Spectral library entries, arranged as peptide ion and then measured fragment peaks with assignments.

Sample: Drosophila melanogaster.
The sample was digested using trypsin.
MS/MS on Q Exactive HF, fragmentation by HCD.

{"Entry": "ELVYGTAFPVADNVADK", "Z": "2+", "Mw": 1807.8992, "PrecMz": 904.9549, "MZ": [129.103, 130.086, 134.995, 136.076, 143.119, 147.112, 149.673, 154.232, 175.119, 181.096, 183.113, 183.150, 185.375, 197.129, 201.123, 215.139, 225.124, 229.118, 235.144, 243.134, 262.142, 263.139, 269.159, 278.153, 300.576, 302.780, 324.192, 342.203, 365.220, 376.219, 380.143, 417.096, 490.744, 521.309, 546.285, 596.306, 608.338, 615.300, 645.350, 716.362, 732.355, 758.282, 758.409, 770.377, 782.366, 928.475, 951.530, 998.489, 1075.542, 1103.572, 1128.647, 1146.570, 1191.594, 1293.680, 1294.652, 1304.646, 1311.183, 1324.746, 1378.680, 1467.714, 1668.318], "ab": [7, 8, 4, 35, 4, 10, 4, 8, 10, 4, 5, 9, 7, 9, 64, 44, 17, 10, 7, 71, 5, 7, 5, 6, 5, 4, 8, 11, 6, 5, 7, 18, 5, 7, 10, 11, 7, 7, 5, 7, 11, 6, 5, 27, 9, 100, 5, 28, 47, 6, 8, 25, 10, 6, 6, 28, 6, 10, 6, 24, 20], "label": ["y1-18", "y1-17", "", "Y immonium", "", "y1", "", "", "", "", "", "", "", "internal-PV", "", "a2", "b2-18", "", "internal-VY-28", "b2", "y2", "internal-VY", "", "", "", "", "b3-18", "b3", "", "", "", "", "", "", "y5", "internal-PVADNV", "", "", "", "b7-18", "y7", "", "", "", "", "y9", "", "", "y10", "", "", "y11", "", "", "", "y13", "", "", "", "y14", ""]}
Est. probability: 0.99

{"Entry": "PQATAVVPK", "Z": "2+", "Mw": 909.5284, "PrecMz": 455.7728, "MZ": [65.004, 70.066, 72.082, 80.746, 84.082, 86.097, 109.659, 110.072, 115.087, 119.518, 120.081, 126.218, 129.103, 130.086, 136.076, 141.103, 142.649, 143.118, 147.113, 154.239, 157.134, 158.020, 169.097, 171.113, 173.128, 175.119, 183.150, 185.129, 197.128, 198.124, 199.181, 207.114, 219.908, 219.922, 219.949, 219.970, 226.119, 226.156, 235.145, 244.166, 246.183, 250.487, 297.155, 312.919, 314.170, 343.198, 345.211, 362.207, 371.211, 398.205, 460.276, 469.245, 498.256, 512.255, 532.272, 559.348, 568.310, 573.326, 626.354, 644.366, 685.422, 686.387, 741.411, 912.665], "ab": [3, 100, 41, 3, 22, 68, 3, 18, 6, 4, 6, 4, 27, 5, 53, 16, 3, 15, 20, 4, 12, 3, 14, 5, 3, 12, 5, 7, 4, 3, 3, 4, 4, 5, 43, 5, 19, 5, 24, 50, 3, 3, 5, 3, 3, 3, 3, 3, 49, 4, 20, 4, 3, 4, 4, 5, 4, 11, 4, 13, 3, 3, 4, 3], "label": ["", "P immonium", "V immonium", "", "K-17 immonium", "", "", "", "", "", "", "", "y1-18", "y1-17", "", "", "", "", "y1", "", "", "", "", "", "", "", "", "", "", "a2", "", "", "", "", "", "", "b2", "y2-18", "", "y2", "", "", "b3", "", "", "internal-ATAV", "", "", "", "b4", "", "b5", "", "", "", "", "b6", "", "", "", "y7", "", "", ""]}
Est. probability: 0.99